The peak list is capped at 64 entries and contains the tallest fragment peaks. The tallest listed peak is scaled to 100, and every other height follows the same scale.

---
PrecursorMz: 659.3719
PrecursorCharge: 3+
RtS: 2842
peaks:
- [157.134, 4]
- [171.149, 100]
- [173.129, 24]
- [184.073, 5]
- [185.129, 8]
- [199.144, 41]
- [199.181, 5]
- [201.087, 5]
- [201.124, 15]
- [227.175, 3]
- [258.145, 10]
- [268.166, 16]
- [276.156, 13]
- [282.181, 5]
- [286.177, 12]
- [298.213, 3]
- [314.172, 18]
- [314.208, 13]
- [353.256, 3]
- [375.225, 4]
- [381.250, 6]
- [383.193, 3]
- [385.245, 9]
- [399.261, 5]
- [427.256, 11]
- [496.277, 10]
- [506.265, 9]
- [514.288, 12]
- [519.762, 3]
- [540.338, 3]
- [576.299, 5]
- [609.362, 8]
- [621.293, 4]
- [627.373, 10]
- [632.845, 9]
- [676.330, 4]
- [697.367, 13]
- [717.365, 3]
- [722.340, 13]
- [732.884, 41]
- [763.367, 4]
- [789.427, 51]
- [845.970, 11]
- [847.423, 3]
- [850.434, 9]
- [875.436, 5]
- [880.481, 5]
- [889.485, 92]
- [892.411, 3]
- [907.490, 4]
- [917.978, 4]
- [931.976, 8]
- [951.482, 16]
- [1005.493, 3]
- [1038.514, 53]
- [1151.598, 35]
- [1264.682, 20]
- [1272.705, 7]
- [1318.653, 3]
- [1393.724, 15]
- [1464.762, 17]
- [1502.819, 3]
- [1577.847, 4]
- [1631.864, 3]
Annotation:
- 157.134: IA-CO internal
- 171.149: a2
- 173.129: SI-CO internal
- 185.129: IA internal
- 199.144: b2
- 199.181: II-CO internal
- 201.087: AE internal
- 201.124: SI internal
- 227.175: II internal
- 258.145: y2-H2O
- 268.166: b3-H2O
- 276.156: y2
- 286.177: b3
- 298.213: IIA internal
- 314.172: IAE internal
- 314.208: SII internal
- 375.225: y3
- 381.250: b4-H2O
- 385.245: SIIA internal
- 399.261: b4
- 427.256: IIAE internal
- 506.265: y4
- 519.762: y9^2
- 576.299: y10^2
- 621.293: y5
- 632.845: y11^2
- 697.367: y12^2
- 722.340: y6
- 732.884: y13^2
- 789.427: y14^2
- 845.970: y15^2
- 850.434: y7
- 880.481: y16-H2O^2
- 889.485: y16^2
- 951.482: y8
- 1038.514: y9
- 1151.598: y10
- 1264.682: y11
- 1393.724: y12
- 1464.762: y13
- 1577.847: y14
Candidate: VVSIIAELLSTKTDMVEK
Estimated confidence: 0.99
Error: +1.4 ppm
Matched intensity: 87%
Cleavages seen: 15 of 17
Protein: Unconventional myosin-Id (MYO1D, O94832)
Location: 296-313
Protein's organism: Homo sapiens
Residues the ladder does not order: E17-K18

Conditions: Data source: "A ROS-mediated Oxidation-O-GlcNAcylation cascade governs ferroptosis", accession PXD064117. Sampled organism(s): Homo sapiens. Sample conditions: material: gel band of OGT protein; extract: SDS-PAGE in-gel trypsin digest. Proteolysis: trypsin. Instrument: Orbitrap Fusion Lumos; fragmentation: HCD.